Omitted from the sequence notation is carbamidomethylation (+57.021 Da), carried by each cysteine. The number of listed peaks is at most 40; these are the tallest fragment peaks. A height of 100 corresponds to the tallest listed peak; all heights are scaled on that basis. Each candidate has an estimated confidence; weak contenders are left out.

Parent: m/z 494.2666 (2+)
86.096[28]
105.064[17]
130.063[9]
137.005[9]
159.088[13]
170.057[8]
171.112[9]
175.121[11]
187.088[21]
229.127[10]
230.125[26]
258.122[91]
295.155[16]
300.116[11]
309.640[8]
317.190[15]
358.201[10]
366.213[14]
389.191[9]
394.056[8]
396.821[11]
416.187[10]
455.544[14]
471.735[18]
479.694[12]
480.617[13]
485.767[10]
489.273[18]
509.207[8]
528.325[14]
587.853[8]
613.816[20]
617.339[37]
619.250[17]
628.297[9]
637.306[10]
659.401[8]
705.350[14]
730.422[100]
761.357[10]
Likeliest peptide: AWLSNVAAR - 90%
Calculated monoisotopic mass: 986.5298 Da
Neutral mass: 986.519 Da
Interpreted peaks:
86.096[28] (imm(L/I))
105.064[17] (n/a)
130.063[9] (n/a)
137.005[9] (n/a)
159.088[13] (n/a)
170.057[8] (n/a)
171.112[9] (internal VA)
175.121[11] (y_1)
187.088[21] (n/a)
229.127[10] (y_2-NH3)
230.125[26] (a_2)
258.122[91] (b_2)
295.155[16] (n/a)
300.116[11] (n/a)
309.640[8] (n/a)
317.190[15] (y_3)
358.201[10] (n/a)
366.213[14] (n/a)
389.191[9] (n/a)
394.056[8] (n/a)
396.821[11] (n/a)
416.187[10] (n/a)
455.544[14] (n/a)
471.735[18] (n/a)
479.694[12] (n/a)
480.617[13] (n/a)
485.767[10] (precursor-NH3²⁺)
489.273[18] (n/a)
509.207[8] (n/a)
528.325[14] (n/a)
587.853[8] (n/a)
613.816[20] (n/a)
617.339[37] (y_6)
619.250[17] (n/a)
628.297[9] (n/a)
637.306[10] (n/a)
659.401[8] (n/a)
705.350[14] (n/a)
730.422[100] (y_7)
761.357[10] (n/a)

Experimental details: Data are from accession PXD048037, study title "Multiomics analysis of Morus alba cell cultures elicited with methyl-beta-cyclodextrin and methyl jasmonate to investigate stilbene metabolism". Origin (species): Morus alba. Recorded for this sample: material: suspension culture cells; extract: total protein, phenol extraction, tryptic digest. Enzymatic digestion was performed using trypsin. Tandem mass spectra were obtained on 6550 iFunnel Q-TOF LC/MS by means of CID fragmentation.